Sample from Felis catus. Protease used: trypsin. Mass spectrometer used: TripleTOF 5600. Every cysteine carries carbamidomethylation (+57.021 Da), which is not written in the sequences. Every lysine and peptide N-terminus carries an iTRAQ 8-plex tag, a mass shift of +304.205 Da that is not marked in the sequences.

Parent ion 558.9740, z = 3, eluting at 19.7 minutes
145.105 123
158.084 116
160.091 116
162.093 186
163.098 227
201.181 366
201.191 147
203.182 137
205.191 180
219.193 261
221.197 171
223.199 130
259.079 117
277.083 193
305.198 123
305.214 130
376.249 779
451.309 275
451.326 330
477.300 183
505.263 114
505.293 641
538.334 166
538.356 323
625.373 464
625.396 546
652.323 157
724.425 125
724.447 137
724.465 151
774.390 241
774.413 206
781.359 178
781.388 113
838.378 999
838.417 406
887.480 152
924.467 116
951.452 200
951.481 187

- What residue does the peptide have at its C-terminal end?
  Lysine (K)

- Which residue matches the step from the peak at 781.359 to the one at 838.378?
  The step is 57.019; glycine (G) has residue mass 57.021 and matches it.

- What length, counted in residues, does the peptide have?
  10 amino acid residues.

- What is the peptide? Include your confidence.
  AEM[Oxidation]EGLVSSK (confident)

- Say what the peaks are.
  int EM[Oxidation] (277.083); tag ion (305.214); b1+ (376.249); y1+ (451.326); a2+ (477.300); b2+ (505.293); y2+ (538.356); y3+ (625.373); b3+ (652.323); y4+ (724.447); b5-CH4SO+ (774.390); b4+ (781.359); b5+ (838.378); b6-CH4SO+ (887.480); b6+ (951.481)

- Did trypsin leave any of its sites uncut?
  The peptide contains none.

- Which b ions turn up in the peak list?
  b1, b2, b3, b4, b5 and b6.